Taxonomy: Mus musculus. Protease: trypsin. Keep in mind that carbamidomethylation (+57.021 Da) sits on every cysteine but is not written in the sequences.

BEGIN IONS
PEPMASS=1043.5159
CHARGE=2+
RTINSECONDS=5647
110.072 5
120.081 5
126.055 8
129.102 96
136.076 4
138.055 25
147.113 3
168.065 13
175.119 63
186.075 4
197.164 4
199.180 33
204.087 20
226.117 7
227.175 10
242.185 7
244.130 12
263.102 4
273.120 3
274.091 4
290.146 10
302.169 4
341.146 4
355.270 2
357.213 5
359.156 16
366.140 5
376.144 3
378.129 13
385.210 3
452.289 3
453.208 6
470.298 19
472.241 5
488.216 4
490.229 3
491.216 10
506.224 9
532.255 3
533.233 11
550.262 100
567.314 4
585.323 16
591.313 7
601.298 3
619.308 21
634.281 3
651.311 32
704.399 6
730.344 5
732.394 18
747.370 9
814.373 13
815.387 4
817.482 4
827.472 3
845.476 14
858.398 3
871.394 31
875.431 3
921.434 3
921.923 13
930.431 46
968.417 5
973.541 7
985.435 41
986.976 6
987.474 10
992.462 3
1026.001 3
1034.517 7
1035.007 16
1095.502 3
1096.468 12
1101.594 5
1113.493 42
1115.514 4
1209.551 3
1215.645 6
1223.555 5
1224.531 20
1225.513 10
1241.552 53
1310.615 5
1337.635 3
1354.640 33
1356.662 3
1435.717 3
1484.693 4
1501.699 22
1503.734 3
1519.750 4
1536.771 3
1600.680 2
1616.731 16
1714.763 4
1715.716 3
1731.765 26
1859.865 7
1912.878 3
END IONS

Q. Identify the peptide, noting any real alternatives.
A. LIKDDFLQQNGYTPYDR
Estimated probability: 99%

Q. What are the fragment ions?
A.
120.081 → imm. F
136.076 → imm. Y
175.119 → y1
199.180 → a2
227.175 → b2
242.185 → internal-IK
244.130 → internal-KD
263.102 → internal-DF
273.120 → y2-NH3
290.146 → y2
355.270 → b3
357.213 → internal-IKD
359.156 → internal-KDD
378.129 → internal-DDF
452.289 → b4-H2O
453.208 → y3
470.298 → b4
472.241 → internal-IKDD
491.216 → internal-DDFL
506.224 → internal-KDDF
532.255 → y4-H2O
533.233 → y4-NH3
550.262 → y4
567.314 → b5-H2O
585.323 → b5
634.281 → y5-NH3
651.311 → y5
704.399 → a6
732.394 → b6
814.373 → y6
817.482 → a7
827.472 → b7-H2O
845.476 → b7
871.394 → y7
921.434 → y15-H2O++
921.923 → y15-NH3++
930.431 → y15++
968.417 → y8-NH3
973.541 → b8
985.435 → y8
986.976 → y16++
987.474 → y16++ 13C
1034.517 → precursor-H2O++
1035.007 → precursor-NH3++
1096.468 → y9-NH3
1101.594 → b9
1113.493 → y9
1215.645 → b10
1223.555 → y10-H2O
1224.531 → y10-NH3
1241.552 → y10
1354.640 → y11
1435.717 → b12
1484.693 → y12-NH3
1501.699 → y12
1519.750 → b13-NH3
1536.771 → b13
1616.731 → y13
1731.765 → y14
1859.865 → y15

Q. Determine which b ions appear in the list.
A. b2, b3, b4, b5, b6, b7, b8, b9, b10, b12 and b13.